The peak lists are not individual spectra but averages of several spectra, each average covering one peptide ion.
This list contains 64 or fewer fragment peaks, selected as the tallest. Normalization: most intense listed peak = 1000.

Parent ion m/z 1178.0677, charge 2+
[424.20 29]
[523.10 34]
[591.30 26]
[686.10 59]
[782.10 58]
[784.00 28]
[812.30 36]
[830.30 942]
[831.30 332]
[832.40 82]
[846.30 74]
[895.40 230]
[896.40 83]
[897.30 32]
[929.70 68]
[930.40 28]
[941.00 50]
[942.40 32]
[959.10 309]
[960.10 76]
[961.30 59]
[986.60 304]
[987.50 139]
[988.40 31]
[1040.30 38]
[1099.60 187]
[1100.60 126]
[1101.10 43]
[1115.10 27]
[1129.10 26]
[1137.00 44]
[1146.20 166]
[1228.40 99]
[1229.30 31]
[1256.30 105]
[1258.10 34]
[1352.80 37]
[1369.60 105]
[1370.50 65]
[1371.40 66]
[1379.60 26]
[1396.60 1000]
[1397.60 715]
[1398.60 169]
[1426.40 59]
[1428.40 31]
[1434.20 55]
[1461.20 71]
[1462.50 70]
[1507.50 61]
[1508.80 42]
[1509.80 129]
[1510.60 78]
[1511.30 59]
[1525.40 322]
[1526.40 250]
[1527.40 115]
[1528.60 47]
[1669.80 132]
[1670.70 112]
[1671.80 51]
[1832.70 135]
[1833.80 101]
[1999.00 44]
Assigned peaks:
1396.60 → y(14)
830.30 → y(8)
1397.60 → y(14) 13C
831.30 → y(8) 13C
1525.40 → b(13)
959.10 → b(7)
986.60 → y(10)
1526.40 → b(13) 13C
1099.60 → y(11)
987.50 → y(10) 13C
1832.70 → y(17)
1669.80 → y(16)
1509.80 → y(15)
1100.60 → y(11) 13C
1670.70 → y(16) 13C
1369.60 → b(11)
1256.30 → b(10)
1833.80 → y(17) 13C
1228.40 → y(12)
960.10 → b(7) 13C
846.30 → b(6)
1370.50 → b(11) 13C
1507.50 → b(13)-H2O
686.10 → b(5)
1426.40 → b(12)
812.30 → y(8)-H2O
523.10 → b(4)
1229.30 → y(12) 13C
424.20 → b(3)
1379.60 → y(14)-NH3
Match: M(+15.99)EM(+15.99)VYC(+57.02)LPAELGVPTTSSPLK (prob. 99%)
PTMs: oxidation on M1, oxidation on M3 and carbamidomethylation on C6
Chemical formula: C102H167N23O34S3
Matched intensity: 74%
Cleavages seen: 10 of 20
Protein match: Arginine repressor (argR, P0A6D0)
Position in protein: 63-83
Taxon: Escherichia coli
Residues the ladder does not order: M1-M3, P8-A9, P14-K21

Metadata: The sample was prepared from Escherichia coli. Fragmented using CID. Fragments were measured at unit resolution, so match them within 0.5 m/z.